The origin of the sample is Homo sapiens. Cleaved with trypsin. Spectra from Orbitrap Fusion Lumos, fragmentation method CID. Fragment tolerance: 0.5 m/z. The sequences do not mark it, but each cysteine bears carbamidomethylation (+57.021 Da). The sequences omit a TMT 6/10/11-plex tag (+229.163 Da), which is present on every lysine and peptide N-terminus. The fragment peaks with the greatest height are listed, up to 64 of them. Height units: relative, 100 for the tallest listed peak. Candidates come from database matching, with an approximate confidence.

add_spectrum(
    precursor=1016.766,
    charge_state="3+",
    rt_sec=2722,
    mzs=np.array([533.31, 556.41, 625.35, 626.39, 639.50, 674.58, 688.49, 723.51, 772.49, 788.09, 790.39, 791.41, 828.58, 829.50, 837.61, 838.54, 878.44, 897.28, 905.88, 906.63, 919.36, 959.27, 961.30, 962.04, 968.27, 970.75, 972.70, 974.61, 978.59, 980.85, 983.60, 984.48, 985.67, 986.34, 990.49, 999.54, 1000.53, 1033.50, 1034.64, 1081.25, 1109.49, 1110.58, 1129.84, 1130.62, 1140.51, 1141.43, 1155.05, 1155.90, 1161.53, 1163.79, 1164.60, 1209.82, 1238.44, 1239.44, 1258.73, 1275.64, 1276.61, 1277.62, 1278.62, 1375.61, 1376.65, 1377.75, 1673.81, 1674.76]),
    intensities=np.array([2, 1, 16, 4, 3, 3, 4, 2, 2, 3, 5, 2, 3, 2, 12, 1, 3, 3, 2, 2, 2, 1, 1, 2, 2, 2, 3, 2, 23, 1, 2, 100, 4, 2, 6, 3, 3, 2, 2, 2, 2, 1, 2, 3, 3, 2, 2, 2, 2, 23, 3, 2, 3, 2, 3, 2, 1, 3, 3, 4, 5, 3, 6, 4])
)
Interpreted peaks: 533.31 (y5), 790.39 (y8), 919.36 (y9), 1033.50 (y10), 1161.53 (y11), 1275.64 (y12), 1376.65 (y13), 1673.81 (y16), 837.61 (y16^2), 905.88 (y17^2), 1163.79 (y21^2), 1238.44 (b7), 1375.61 (b8), 625.35 (b3-98), 1140.51 (b7-98), 1277.62 (b8-98), 639.50 (b8-98^2), 788.09 (b11-98^2), 878.44 (b12-18^2), 999.54 (b14-18^2), 1081.25 (b16-98^2), 984.48 (precursor-98^3), 626.39 (b3-98 13C), 791.41 (y8 13C), 1141.43 (b7-98 13C), 1239.44 (b7 13C), 1276.61 (y12 13C), 1278.62 (b8-98 13C), 1377.75 (y13 13C), 1674.76 (y16 13C)
Hits:
* YYS[+79.9663]PCEEHPAETNQNEGAESGTIR 0.99
Calculated mass: 3047.2807 Da | Matched intensity: 70% | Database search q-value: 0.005 | Source protein: Rho guanine nucleotide exchange factor 35 (ARHGEF35, A5YM69) | Protein positions: 182-205 | Neutral mass: 3047.276 Da | Residues whose order the peaks leave open: Y1-S3, P4-E7, P9-E11, G17-E19, S20-R24